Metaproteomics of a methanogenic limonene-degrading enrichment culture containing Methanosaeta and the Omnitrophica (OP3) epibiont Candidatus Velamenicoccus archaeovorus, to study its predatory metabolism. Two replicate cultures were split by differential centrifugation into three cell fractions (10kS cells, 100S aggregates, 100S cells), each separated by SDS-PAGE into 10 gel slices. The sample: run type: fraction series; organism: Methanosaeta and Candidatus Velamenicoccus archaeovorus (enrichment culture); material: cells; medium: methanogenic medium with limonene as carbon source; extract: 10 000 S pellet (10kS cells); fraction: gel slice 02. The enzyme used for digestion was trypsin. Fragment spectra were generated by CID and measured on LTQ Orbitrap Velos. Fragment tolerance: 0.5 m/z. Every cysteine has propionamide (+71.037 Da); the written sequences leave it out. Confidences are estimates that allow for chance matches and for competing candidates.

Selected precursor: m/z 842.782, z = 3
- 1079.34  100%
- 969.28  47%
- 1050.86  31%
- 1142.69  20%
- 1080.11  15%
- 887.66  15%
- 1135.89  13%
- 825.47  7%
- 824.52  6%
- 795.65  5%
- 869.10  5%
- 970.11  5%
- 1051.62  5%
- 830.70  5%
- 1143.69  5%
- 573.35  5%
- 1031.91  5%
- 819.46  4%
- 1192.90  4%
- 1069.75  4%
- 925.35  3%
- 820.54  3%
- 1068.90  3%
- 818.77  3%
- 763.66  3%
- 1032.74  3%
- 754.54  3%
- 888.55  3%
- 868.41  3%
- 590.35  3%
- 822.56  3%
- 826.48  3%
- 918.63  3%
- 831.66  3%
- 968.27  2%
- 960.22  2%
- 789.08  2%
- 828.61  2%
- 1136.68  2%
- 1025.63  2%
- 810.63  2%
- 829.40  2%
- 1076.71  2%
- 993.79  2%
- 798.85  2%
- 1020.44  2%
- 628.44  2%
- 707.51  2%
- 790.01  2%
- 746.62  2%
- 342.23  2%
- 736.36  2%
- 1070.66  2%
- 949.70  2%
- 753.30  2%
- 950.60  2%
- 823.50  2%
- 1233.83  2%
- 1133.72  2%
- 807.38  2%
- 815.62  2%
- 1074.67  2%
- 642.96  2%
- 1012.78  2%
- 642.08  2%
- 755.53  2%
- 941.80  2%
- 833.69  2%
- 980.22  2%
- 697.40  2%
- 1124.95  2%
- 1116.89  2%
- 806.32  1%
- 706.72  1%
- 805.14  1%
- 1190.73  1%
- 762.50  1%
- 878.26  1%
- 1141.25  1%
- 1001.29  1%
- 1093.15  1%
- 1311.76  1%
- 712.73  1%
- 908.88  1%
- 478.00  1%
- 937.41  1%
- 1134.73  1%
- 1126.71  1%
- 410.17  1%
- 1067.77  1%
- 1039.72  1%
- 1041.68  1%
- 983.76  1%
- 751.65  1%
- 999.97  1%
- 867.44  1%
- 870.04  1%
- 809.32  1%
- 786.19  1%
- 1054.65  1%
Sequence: AANLGYYTFLETEVLGRPGLVSR (prob. 99%)
Modified residues: none | Calculated mass: 2525.3278 Da | Cleavages seen: 7 of 22 | Order not fixed by the main ion series: T8-F9, L10-R23
Labelled peaks: 763.66 y14 2+; 887.66 y16 2+; 969.28 y17 2+; 1050.86 y18 2+; 1079.34 y19 2+; 1135.89 y20 2+; 1192.90 y21 2+; 590.35 b6; 824.52 y8-NH3; 573.35 b6-NH3